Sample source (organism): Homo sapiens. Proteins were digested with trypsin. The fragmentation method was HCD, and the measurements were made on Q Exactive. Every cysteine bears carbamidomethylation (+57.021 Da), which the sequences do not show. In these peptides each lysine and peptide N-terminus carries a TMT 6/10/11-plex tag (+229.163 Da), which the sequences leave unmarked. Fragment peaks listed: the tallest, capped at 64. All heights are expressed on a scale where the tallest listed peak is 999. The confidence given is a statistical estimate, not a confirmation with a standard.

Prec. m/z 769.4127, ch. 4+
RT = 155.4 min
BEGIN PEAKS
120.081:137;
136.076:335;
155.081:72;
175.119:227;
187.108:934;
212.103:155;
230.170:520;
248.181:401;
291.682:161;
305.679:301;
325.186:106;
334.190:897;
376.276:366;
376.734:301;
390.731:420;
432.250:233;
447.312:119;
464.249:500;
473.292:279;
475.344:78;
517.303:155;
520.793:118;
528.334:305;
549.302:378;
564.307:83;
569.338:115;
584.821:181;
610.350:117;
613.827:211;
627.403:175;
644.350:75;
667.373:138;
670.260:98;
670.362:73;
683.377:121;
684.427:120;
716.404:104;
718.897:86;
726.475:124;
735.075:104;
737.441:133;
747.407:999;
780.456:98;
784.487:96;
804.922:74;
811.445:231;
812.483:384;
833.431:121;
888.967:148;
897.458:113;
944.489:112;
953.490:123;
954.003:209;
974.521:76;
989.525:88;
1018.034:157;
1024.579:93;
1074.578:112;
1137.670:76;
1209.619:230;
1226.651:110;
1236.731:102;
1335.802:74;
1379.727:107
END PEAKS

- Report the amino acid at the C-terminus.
  R = arginine.

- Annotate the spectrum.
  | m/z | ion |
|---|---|
| 747.407 | y13^2+ |
| 334.190 | b5^2+ |
| 230.170 | cleaved tag |
| 464.249 | b7^2+ |
| 390.731 | b6^2+ |
| 549.302 | b9^2+ |
| 305.679 | b4^2+ |
| 473.292 | b3 |
| 1209.619 | y10-NH3 |
| 175.119 | y1 |
| 613.827 | y10^2+ |
| 954.003 | y17^2+ |
| 584.821 | b10^2+ |
| 1018.034 | y19^2+ |
| 667.373 | b5 |
| 833.431 | y15^2+ |
| 520.793 | b8^2+ |
| 610.350 | b4 |
| 897.458 | y16^2+ |
| 1074.578 | y20^2+ |
| 1226.651 | y10 |
| 325.186 | b5-H2O^2+ |
| 780.456 | b6 |
| 989.525 | y18^2+ |
| 718.897 | y12^2+ |
| 804.922 | y14^2+ |
| 155.081 | int. GP |

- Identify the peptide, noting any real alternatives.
  AATHGLM(ox)LGALQGDGPLPAELEELRNR
Confidence: 99%